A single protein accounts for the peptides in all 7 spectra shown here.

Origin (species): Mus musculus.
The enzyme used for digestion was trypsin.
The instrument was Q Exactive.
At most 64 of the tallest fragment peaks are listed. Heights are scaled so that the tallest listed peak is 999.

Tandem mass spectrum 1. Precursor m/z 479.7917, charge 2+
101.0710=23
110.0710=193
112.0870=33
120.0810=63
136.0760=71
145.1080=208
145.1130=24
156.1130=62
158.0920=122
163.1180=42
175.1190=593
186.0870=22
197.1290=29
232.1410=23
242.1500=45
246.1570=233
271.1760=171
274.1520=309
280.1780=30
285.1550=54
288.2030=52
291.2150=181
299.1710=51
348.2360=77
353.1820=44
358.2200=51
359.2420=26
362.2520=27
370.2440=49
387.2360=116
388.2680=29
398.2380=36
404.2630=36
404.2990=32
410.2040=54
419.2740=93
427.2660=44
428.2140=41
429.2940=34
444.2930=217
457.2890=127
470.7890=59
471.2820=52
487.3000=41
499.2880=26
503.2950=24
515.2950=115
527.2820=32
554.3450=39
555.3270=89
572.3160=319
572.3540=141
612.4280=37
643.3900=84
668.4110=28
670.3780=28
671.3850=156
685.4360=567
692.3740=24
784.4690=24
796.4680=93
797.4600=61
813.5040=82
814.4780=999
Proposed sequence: (+144.10)-ELQGVLR
Probability: 99%
Peak assignments: 101.0710 imm Q, 112.0870 imm R-NH3, 145.1080 whole tag, 158.0920 y1-NH3, 175.1190 y1, 186.0870 internal QG, 242.1500 internal LQ, 246.1570 a1, 271.1760 y2-NH3, 274.1520 b1, 285.1550 internal QGV, 288.2030 y2, 299.1710 internal LQG, 359.2420 a2, 370.2440 y3-NH3, 387.2360 b2, 398.2380 internal LQGV, 427.2660 y4-NH3, 444.2930 y4, 470.7890 p-H2O^2, 471.2820 p-NH3^2, 487.3000 a3, 515.2950 b3, 555.3270 y5-NH3, 572.3160 b4, 572.3540 y5, 643.3900 a5, 668.4110 y6-NH3, 671.3850 b5, 685.4360 y6, 784.4690 b6

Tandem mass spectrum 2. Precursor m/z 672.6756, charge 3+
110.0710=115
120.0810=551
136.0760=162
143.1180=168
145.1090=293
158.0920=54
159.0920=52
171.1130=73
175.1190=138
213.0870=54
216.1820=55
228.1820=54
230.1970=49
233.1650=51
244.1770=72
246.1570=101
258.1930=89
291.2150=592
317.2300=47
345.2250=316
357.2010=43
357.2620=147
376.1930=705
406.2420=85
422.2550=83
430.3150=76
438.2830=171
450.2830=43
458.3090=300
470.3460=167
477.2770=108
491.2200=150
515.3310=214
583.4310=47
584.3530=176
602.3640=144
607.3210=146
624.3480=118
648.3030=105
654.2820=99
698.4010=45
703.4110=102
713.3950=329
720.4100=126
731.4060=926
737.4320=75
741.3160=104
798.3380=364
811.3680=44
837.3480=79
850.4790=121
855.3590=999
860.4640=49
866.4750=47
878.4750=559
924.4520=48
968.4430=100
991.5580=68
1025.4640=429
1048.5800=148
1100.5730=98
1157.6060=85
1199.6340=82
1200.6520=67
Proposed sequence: (+144.10)-TVIGSEFIGIGGSYDGSGR
Probability: 99%
Peak assignments: 120.0810 imm F, 136.0760 imm Y, 143.1180 internal IG-CO, 145.1090 whole tag, 158.0920 y1-NH3, 171.1130 internal IG, 175.1190 y1, 246.1570 b1, 317.2300 a2, 345.2250 b2, 376.1930 y4, 430.3150 a3, 458.3090 b3, 491.2200 y5, 515.3310 b4, 584.3530 b5-H2O, 602.3640 b5, 654.2820 y6, 703.4110 a6, 713.3950 b6-H2O, 731.4060 b6, 741.3160 y7, 798.3380 y8, 837.3480 y9-H2O, 850.4790 a7, 855.3590 y9, 860.4640 b7-H2O, 878.4750 b7, 968.4430 y10, 991.5580 b8, 1025.4640 y11, 1048.5800 b9

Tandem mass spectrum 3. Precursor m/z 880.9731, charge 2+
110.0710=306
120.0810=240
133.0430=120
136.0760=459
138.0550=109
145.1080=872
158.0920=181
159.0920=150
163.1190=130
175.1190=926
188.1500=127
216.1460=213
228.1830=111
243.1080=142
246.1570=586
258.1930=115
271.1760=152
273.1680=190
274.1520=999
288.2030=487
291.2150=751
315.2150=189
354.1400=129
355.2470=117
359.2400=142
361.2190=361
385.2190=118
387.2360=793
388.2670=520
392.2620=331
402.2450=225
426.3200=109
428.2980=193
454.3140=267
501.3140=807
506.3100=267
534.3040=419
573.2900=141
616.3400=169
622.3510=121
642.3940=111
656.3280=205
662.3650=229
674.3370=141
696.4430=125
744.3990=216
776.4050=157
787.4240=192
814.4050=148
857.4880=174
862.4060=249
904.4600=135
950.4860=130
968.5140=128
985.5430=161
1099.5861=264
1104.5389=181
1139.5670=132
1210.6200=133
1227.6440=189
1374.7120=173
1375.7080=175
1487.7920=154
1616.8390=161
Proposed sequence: (+144.10)-ELFQNQLQDVNLR
Probability: 99%
Peak assignments: 120.0810 imm F, 145.1080 whole tag, 158.0920 y1-NH3, 175.1190 y1, 243.1080 internal QN, 246.1570 a1, 271.1760 y2-NH3, 274.1520 b1, 288.2030 y2, 359.2400 a2, 385.2190 y3-NH3, 387.2360 b2, 402.2450 y3, 501.3140 y4, 506.3100 a3, 534.3040 b3, 616.3400 y5, 662.3650 b4, 744.3990 y6, 776.4050 b5, 857.4880 y7, 904.4600 b6, 968.5140 y8-NH3, 985.5430 y8, 1099.5861 y9, 1210.6200 y10-NH3, 1227.6440 y10, 1374.7120 y11, 1375.7080 y11 13C, 1487.7920 y12

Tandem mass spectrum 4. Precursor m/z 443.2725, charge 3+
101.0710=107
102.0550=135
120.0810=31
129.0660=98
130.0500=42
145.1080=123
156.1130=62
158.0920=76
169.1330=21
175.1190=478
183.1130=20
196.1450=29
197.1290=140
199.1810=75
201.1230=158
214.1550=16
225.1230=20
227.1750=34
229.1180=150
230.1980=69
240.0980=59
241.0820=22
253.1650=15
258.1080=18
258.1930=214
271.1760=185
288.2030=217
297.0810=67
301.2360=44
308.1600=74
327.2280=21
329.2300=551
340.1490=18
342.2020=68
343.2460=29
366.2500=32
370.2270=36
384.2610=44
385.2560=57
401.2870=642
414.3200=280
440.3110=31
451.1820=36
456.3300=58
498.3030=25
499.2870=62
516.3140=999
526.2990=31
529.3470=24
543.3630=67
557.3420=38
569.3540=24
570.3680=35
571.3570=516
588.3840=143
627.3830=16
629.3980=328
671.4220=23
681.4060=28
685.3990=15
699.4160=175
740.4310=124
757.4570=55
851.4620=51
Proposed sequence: (+144.10)-LALEQIDLIR
Probability: 99%
Peak assignments: 101.0710 imm Q, 102.0550 imm E, 145.1080 whole tag, 158.0920 y1-NH3, 175.1190 y1, 199.1810 internal LI-CO, 201.1230 internal ID-CO, 227.1750 internal LI, 229.1180 internal ID, 230.1980 a1, 240.0980 internal EQ-H2O, 258.1080 internal EQ, 258.1930 b1, 271.1760 y2-NH3, 288.2030 y2, 301.2360 a2, 329.2300 b2, 342.2020 internal IDL, 370.2270 y6-H2O^2, 384.2610 y3-NH3, 401.2870 y3, 414.3200 a3, 498.3030 y4-H2O, 499.2870 y4-NH3, 516.3140 y4, 543.3630 a4, 571.3570 b4, 629.3980 y5, 671.4220 a5, 681.4060 b5-H2O, 699.4160 b5, 740.4310 y6-NH3, 757.4570 y6

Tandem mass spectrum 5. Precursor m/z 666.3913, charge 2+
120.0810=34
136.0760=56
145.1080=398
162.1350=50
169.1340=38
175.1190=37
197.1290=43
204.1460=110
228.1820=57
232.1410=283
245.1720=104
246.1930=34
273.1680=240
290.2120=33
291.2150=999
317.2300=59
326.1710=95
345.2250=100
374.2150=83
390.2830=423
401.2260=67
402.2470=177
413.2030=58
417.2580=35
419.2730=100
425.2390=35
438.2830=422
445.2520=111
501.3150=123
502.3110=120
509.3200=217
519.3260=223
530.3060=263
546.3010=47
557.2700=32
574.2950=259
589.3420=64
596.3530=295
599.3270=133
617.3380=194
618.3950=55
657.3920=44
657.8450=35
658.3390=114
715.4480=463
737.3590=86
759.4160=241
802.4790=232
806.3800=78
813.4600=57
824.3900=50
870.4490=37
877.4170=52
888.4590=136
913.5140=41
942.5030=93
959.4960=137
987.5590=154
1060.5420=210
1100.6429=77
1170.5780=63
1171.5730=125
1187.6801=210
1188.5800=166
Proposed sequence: (+144.10)-SLGQSPVEVK(+144.10)
Probability: 99%
Peak assignments: 145.1080 whole tag, 169.1340 internal PV-CO, 197.1290 internal PV, 204.1460 a1, 232.1410 b1, 291.2150 y1, 317.2300 a2, 326.1710 internal PVE, 345.2250 b2, 390.2830 y2, 402.2470 b3, 413.2030 internal SPVE, 425.2390 internal PVEV, 501.3150 y3-H2O, 502.3110 a4, 519.3260 y3, 530.3060 b4, 589.3420 a5, 599.3270 b5-H2O, 617.3380 b5, 618.3950 y4, 657.3920 p-H2O^2, 715.4480 y5, 802.4790 y6, 813.4600 b7, 913.5140 y7-NH3, 942.5030 b8, 987.5590 y8, 1100.6429 y9

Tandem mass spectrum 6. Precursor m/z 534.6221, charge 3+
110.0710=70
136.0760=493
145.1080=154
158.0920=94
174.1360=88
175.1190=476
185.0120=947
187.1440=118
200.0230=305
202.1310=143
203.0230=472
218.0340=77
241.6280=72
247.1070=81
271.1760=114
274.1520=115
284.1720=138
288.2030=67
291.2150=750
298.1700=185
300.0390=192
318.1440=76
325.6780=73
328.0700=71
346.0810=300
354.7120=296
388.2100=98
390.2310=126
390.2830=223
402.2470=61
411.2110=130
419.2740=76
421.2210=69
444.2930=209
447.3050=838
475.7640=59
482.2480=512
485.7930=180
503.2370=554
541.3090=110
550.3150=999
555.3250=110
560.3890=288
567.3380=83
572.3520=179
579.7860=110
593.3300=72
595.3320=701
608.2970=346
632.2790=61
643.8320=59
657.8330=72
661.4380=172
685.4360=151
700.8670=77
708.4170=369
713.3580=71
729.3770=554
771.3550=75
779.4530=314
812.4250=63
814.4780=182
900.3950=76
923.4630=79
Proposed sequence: (+144.10)-GWDERELQGVLR
Probability: 99%
Peak assignments: 145.1080 whole tag, 158.0920 y1-NH3, 174.1360 a1, 175.1190 y1, 202.1310 b1, 271.1760 y2-NH3, 288.2030 y2, 388.2100 b2, 444.2930 y4, 485.7930 y8^2, 503.2370 b3, 541.3090 y9-H2O^2, 550.3150 y9^2, 555.3250 y5-NH3, 572.3520 y5, 579.7860 b8^2, 608.2970 b9^2, 632.2790 b4, 657.8330 b10^2, 685.4360 y6, 700.8670 y11^2, 771.3550 b5-NH3, 814.4780 y7, 900.3950 b6-NH3

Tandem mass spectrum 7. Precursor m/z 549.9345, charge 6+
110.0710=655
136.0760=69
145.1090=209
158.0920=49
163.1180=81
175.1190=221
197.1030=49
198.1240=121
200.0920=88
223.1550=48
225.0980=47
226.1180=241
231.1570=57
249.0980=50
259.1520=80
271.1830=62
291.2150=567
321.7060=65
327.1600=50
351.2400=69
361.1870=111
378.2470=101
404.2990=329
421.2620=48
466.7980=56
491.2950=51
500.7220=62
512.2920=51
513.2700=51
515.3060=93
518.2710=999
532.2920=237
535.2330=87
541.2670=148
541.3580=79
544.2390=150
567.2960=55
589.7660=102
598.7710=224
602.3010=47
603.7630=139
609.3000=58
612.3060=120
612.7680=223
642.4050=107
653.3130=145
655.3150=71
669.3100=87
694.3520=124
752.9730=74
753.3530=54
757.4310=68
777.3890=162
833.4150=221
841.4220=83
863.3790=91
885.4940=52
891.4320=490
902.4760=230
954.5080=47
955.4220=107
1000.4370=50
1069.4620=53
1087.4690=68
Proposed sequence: (+144.10)-QQSNTC(+57.02)HSHLLPQPQEDQHQDTHLK(+144.10)
Probability: 99%
Peak assignments: 110.0710 imm H, 145.1090 whole tag, 271.1830 y3^2, 291.2150 y1, 321.7060 y4^2, 404.2990 y2, 500.7220 b7^2, 535.2330 b8-H2O^2, 541.3580 y3, 544.2390 b8^2, 567.2960 y8-NH3^2, 602.3010 b4, 603.7630 b9-H2O^2, 612.7680 b9^2, 642.4050 y4, 669.3100 b10^2, 753.3530 y11-NH3^2, 757.4310 y5, 863.3790 b6, 885.4940 y6, 1000.4370 b7, 1069.4620 b8-H2O, 1087.4690 b8

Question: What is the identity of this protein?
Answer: Dipeptidase 3 (Dpep3, Q9DA79).

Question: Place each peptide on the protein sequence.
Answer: ELFQNQLQDVNLR (103-115), LALEQIDLIR (153-162), TVIGSEFIGIGGSYDGSGR (344-362), GWDERELQGVLR (384-395), ELQGVLR (389-395), SLGQSPVEVK (412-421), QQSNTCHSHLLPQPQEDQHQDTHLK (426-450).

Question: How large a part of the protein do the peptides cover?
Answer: 89 of 493 residues (18%).